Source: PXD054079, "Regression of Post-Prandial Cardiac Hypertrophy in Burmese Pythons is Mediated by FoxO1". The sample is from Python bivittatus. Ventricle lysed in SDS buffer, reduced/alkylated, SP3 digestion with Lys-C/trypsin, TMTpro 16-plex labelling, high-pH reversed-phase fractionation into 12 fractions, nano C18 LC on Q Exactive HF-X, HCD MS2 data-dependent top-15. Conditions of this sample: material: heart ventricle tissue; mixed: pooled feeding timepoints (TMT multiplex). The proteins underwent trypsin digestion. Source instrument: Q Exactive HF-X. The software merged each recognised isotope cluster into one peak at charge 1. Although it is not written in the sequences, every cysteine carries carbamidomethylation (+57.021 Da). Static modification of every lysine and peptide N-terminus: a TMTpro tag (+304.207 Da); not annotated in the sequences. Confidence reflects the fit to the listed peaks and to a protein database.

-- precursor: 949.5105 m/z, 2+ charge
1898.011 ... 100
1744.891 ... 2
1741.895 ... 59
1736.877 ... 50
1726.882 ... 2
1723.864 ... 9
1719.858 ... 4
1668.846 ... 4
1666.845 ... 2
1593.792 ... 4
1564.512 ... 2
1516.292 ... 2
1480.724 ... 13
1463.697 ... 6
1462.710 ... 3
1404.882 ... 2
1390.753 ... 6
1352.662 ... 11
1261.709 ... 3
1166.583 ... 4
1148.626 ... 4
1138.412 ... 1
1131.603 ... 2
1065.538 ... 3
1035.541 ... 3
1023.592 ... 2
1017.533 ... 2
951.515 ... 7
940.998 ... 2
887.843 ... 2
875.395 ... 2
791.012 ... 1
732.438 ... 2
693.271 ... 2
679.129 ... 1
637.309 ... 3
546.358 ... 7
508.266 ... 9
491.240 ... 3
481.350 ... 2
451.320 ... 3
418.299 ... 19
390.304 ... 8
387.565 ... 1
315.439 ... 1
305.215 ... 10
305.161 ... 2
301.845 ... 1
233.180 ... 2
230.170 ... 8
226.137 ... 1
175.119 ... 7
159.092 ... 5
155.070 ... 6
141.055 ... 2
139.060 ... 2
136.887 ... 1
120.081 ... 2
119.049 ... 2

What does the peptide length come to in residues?
12 residues.

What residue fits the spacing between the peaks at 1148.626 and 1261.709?
The residue mass of leucine or isoleucine (L/I) is 113.084, which matches the gap of 113.083.

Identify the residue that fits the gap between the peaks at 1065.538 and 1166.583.
Delta = 101.045; match: threonine (T) (residue mass 101.048).

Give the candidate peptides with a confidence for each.
IQWTDSLLEWFR (prob. 99%)

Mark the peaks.
120.08 F immonium, 159.09 W immonium, 175.12 y1+, 305.16 y2-NH3+, 305.22 intact tag, 390.30 a1+, 418.30 b1+, 491.24 y3-NH3+, 508.27 y3+, 546.36 b2+, 637.31 y4+, 732.44 b3+, 941.00 precursor-NH3++, 1017.53 b6-H2O+, 1035.54 b6+, 1065.54 y8+, 1131.60 b7-NH3+, 1148.63 b7+, 1166.58 y9+, 1261.71 b8+, 1352.66 y10+, 1390.75 b9+, 1462.71 y11-H2O+, 1463.70 y11-NH3+, 1480.72 y11+, 1898.01 precursor+

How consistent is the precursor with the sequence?
m/z (calc) = 949.5102; error = +0.3 ppm.

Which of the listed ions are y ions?
y1, y3, y4, y8, y9, y10 and y11.

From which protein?
Chloride channel CLIC-like protein 1 (CLCC1, A0A9F2R2P2), residues 301 to 312.